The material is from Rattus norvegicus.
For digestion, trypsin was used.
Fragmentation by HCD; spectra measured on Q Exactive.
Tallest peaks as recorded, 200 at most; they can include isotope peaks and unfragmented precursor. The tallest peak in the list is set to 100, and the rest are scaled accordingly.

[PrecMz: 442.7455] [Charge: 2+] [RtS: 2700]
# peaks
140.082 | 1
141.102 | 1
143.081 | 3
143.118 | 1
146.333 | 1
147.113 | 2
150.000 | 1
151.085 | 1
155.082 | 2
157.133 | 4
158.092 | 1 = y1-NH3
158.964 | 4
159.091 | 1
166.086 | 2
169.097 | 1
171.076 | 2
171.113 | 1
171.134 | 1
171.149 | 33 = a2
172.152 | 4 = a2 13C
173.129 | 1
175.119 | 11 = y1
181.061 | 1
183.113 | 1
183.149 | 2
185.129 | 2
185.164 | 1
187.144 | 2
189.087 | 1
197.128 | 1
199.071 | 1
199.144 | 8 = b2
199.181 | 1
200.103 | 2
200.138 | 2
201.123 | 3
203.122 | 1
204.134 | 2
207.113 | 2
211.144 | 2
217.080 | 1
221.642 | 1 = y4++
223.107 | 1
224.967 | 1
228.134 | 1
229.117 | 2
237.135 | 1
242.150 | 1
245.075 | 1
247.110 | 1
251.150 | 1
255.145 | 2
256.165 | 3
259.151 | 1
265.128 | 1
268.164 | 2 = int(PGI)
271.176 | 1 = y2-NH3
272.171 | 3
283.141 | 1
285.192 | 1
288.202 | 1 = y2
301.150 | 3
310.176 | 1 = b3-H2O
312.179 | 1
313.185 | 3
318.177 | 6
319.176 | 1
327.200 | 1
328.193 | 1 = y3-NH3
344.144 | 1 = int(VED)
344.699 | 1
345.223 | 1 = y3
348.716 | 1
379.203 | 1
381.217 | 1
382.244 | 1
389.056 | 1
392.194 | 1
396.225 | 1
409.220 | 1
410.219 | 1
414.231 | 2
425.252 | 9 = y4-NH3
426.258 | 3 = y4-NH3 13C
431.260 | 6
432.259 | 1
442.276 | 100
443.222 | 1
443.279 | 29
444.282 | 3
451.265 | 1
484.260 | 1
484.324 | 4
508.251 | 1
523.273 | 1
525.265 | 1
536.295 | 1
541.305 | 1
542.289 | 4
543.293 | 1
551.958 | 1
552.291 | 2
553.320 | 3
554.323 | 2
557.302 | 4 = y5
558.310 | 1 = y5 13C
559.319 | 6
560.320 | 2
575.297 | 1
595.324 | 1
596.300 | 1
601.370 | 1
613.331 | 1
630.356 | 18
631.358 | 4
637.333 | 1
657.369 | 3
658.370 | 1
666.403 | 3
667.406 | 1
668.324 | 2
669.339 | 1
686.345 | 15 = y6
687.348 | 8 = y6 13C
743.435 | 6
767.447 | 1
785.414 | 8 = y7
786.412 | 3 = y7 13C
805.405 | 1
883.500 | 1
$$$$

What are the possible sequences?
VVEDPGIR - 99%
Likely co-fragmented peptide: AAIAQLNGK, charge 2, m/z 443.26; its peaks: 143.081 is b2, 147.113 is y1, 204.134 is y2, 256.165 is b3, 318.177 is y3, 327.200 is b4, 431.260 is y4, 559.319 is y5, 630.356 is y6, 743.435 is y7